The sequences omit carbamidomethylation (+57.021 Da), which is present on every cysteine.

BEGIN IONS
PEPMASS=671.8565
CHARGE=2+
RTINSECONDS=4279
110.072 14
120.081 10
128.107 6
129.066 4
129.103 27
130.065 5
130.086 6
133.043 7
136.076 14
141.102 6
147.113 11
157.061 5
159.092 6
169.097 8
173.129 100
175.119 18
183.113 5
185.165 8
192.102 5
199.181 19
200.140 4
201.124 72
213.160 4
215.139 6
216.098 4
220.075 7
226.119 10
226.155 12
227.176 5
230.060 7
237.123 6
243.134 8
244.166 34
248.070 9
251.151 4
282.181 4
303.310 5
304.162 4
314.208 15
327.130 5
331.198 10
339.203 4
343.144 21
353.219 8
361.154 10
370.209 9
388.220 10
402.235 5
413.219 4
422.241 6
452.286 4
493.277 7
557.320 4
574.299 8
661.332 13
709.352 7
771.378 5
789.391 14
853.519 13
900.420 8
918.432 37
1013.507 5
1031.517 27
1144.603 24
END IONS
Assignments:
- 147.113: y1
- 244.166: y2
- 402.235: y4
- 853.519: y9
- 248.070: b2
- 361.154: b3
- 771.378: b7
- 129.103: y1-H2O
- 130.086: y1-NH3
- 226.155: y2-H2O
- 230.060: b2-H2O
- 343.144: b3-H2O
- 133.043: a1
- 220.075: a2
Best candidate: CSLEPALAVSAPK
Confidence: 98%
Modifications: only the fixed ones | Elemental formula: C58H99N15O19S | Theoretical neutral mass: 1341.6962 Da | Error: +1.6 ppm | Intensity explained: 23% | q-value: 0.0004 | Measured neutral mass: 1341.698 Da | Stretches of unproven order: C1-S2, P5-L7, A8-V9, S10-A11

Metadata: The origin of the sample is Mus musculus. Sample details: strain: C57BL/6J; material: isolated lung alveolar type 2 cells; genotype: wild type (WT/CreERT). The sample was digested using trypsin. For these measurements the instrument was Q Exactive HF and fragmentation was done by HCD.